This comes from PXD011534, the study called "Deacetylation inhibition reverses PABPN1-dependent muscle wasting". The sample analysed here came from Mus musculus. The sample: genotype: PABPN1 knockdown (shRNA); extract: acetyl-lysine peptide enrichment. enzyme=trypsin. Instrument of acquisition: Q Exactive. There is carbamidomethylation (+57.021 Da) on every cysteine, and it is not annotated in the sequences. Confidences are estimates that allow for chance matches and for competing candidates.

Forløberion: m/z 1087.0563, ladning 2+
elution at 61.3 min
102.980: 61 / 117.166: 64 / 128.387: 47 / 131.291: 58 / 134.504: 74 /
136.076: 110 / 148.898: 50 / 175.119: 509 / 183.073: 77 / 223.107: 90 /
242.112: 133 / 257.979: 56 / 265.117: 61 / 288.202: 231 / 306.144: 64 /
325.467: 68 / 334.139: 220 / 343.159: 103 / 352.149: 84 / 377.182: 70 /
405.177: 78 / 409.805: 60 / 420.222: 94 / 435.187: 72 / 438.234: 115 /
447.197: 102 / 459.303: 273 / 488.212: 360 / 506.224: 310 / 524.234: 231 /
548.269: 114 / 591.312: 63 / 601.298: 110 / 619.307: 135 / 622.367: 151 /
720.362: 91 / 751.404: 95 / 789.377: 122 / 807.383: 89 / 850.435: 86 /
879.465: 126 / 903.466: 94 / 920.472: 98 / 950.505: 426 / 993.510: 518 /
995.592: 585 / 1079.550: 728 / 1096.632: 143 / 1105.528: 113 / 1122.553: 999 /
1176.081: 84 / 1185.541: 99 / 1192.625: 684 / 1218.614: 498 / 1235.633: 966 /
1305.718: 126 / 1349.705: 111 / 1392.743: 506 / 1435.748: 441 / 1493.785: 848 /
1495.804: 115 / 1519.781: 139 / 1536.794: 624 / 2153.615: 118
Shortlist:
  ATSYTITSLIENQEYK(carb)IR, probable
PTMs: carbamylation on K16; Formula: C95H153N25O33; Calculated mass: 2172.1063 Da; Explained intensity: 51%; Cleavages seen: 12 of 17; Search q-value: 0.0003; Protein: Titin (Ttn, A2ASS6); Species: Mus musculus
Assignments: 1122.553 = y8, 1235.633 = y9, 1536.794 = y12, 993.510 = y7, 175.119 = y1, 1218.614 = y9-17, 1435.748 = y11, 506.224 = b5-18, 459.303 = y3, 288.202 = y2, 524.234 = b5, 334.139 = TSY-18 internal, 622.367 = y4, 1519.781 = y12-17, 619.307 = b6-18, 242.112 = b3-18, 879.465 = y6, 1105.528 = y8-17, 136.076 = immonium Y, 920.472 = b9-18, 751.404 = y5, 807.383 = b8-18, 352.149 = TSY internal, 405.177 = b4-18, 265.117 = YT internal